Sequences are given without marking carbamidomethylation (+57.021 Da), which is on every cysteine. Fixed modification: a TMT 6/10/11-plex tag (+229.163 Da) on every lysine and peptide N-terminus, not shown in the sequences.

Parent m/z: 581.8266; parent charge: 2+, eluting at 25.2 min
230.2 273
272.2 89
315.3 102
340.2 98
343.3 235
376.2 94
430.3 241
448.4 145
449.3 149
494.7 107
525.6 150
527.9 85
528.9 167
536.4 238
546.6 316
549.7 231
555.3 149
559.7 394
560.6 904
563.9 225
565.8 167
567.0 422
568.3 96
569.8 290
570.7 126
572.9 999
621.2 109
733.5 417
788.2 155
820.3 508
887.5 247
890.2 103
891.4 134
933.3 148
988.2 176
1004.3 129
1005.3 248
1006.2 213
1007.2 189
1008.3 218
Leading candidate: LSPCTVTR
Est. probability: 0.99
Modified residues: only the fixed ones
Molecular formula: C46[13C]4H88N13[15N]O15S
Theoretical neutral mass: 1161.6379 Da
Error: +0.7 ppm
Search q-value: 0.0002
Source protein: Mediator of RNA polymerase II transcription subunit 16 (MED16, Q9Y2X0)
Taxon: Homo sapiens
Stretches of unproven order: P3-T5, T7-R8
Marked peaks:
prec-H2O^2+ 572.9
y7 820.3
y6 733.5
b6 887.5
b2 430.3
b1 343.3
b5 788.2
a1 315.3

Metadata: Organism: Homo sapiens. The proteins were cleaved with trypsin. Tandem mass spectra were obtained on Orbitrap Fusion by means of CID fragmentation. Expect fragment mass errors of up to 0.5 m/z.